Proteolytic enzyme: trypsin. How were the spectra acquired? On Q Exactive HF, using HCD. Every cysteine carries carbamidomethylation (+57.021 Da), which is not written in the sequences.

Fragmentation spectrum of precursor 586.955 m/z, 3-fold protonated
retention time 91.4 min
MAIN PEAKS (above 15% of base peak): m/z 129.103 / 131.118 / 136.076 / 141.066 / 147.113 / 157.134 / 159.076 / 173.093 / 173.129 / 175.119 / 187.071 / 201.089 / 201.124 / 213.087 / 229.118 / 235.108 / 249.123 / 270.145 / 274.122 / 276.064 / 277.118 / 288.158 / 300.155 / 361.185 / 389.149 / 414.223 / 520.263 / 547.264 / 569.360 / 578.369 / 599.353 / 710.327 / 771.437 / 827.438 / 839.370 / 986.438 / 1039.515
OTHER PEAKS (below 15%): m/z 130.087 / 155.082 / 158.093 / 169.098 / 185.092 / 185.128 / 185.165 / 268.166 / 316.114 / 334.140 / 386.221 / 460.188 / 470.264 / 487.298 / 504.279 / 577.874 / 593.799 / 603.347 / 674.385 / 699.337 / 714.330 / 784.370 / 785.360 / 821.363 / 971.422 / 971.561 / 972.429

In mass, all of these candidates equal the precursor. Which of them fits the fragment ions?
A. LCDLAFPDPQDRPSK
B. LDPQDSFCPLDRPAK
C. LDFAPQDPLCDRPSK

Option: A; peptide: LCDLAFPDPQDRPSK. b and y ions with a match: 9 for A, 2 for B and 3 for C.

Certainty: very high, 99%
Explained peaks:
147.113,y1
487.298,y4
827.438,y7
414.223,y7++
1039.515,y9
520.263,y9++
593.799,y10++
274.122,b2
389.149,b3
129.103,y1-H2O
130.087,y1-NH3